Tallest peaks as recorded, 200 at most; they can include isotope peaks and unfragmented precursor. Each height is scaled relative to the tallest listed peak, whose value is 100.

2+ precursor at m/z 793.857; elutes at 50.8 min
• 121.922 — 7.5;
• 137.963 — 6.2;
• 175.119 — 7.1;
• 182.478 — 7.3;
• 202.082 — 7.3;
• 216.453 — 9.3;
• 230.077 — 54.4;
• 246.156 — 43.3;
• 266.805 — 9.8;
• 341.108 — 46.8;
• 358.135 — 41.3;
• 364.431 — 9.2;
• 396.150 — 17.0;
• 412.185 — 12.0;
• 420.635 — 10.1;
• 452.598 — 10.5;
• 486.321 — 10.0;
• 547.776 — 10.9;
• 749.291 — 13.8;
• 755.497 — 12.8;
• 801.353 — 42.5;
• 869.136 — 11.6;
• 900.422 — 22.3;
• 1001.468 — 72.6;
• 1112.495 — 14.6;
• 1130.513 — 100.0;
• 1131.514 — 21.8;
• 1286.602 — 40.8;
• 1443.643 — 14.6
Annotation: y1 +R at 175.12 | y2 +A at 246.16 | y6 at 801.35 | y7 +V at 900.42 | y8 +T at 1001.47 | y9 +E at 1130.51 | y11 +GV at 1286.60 | b2 +DN at 230.08 | b4 +AG at 358.14 | y9-H2O at 1112.50 | b4-NH3 at 341.11 | a2 at 202.08 | y9 isotope at 1131.51
Call: DNAGVETVYNYDAR [0.99]
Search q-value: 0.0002 | Protein: RHS repeat protein (THSYN_14500, A0A2K8U8Y4) | Protein positions: 662-675 | Species: Candidatus Thiodictyon

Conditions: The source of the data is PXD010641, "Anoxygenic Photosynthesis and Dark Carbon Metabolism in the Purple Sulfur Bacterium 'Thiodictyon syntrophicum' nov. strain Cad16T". Sample origin: Candidatus Thiodictyon syntrophicum str. Cad16. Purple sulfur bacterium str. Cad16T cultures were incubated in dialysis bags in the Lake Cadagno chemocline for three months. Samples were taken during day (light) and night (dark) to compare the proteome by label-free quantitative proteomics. Experimental condition: strain: Cad16T; genome: GCA_002813775.1; material: cells from in situ dialysis bag culture; medium: autotrophic Pfennig's medium II; setting: Lake Cadagno chemocline, in situ. Digestion was done with trypsin. The instrument in this experiment was Q Exactive; ions were fragmented by HCD.